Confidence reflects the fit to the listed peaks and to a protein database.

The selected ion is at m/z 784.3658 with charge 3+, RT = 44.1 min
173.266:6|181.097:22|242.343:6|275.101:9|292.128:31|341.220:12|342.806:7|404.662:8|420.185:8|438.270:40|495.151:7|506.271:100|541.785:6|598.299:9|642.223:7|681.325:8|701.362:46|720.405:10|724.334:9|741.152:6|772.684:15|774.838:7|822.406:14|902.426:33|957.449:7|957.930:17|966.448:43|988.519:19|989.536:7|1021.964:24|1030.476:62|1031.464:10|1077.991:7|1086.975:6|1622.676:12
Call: YQQQC(cam)NQPC(cam)RPPPVC(cam)PPPK (almost certain)
Elemental formula: C100H155N31O29S3
Calculated mass: 2350.0769 Da
Share of listed intensity explained: 57%
Bonds covered: 9 of 18
Residues the ladder does not order: Y1-Q2, N6-Q7, P8-R10, P11-V14, P17-K19
What each peak is:
173.266:6 = n/a|181.097:22 = n/a|242.343:6 = n/a|275.101:9 = b_2-NH3+|292.128:31 = b_2+|341.220:12 = y_3+|342.806:7 = n/a|404.662:8 = n/a|420.185:8 = b_3+|438.270:40 = y_4+|495.151:7 = n/a|506.271:100 = n/a|541.785:6 = n/a|598.299:9 = y_5+|642.223:7 = n/a|681.325:8 = n/a|701.362:46 = y_12++|720.405:10 = n/a|724.334:9 = n/a|741.152:6 = n/a|772.684:15 = n/a|774.838:7 = n/a|822.406:14 = y_14++|902.426:33 = y_15++|957.449:7 = n/a|957.930:17 = y_16-NH3++|966.448:43 = y_16++|988.519:19 = y_9+|989.536:7 = n/a|1021.964:24 = y_17-NH3++|1030.476:62 = y_17++|1031.464:10 = n/a|1077.991:7 = n/a|1086.975:6 = n/a|1622.676:12 = n/a

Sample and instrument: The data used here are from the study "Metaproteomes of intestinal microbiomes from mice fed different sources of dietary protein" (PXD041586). Experimental condition: strain: C57BL/6J; material: feces; treatment: 20% casein protein diet. Cleavage enzyme: trypsin. Which instrument and fragmentation? Q Exactive HF and HCD.